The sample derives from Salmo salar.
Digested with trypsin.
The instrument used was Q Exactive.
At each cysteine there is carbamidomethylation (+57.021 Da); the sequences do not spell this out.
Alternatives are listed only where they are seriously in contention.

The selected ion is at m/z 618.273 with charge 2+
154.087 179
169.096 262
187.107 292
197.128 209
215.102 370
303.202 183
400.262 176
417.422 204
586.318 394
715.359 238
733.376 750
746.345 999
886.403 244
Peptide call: VDAGM[+15.9949]CGPEGVK
Reliability: 0.90
Could also be: none close
Modified residues: oxidation on M5; Explained intensity: 55%; Cleavages seen: 4 of 11; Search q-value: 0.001; From protein: Hemopexin (hpxa, A0A1S3PQV6); Neutral mass: 1234.531 Da
Peak assignments: y3 (303.202); y6 (586.318); y7 (746.345); b2 (215.102); y9-CH4SO (886.403); a2 (187.107)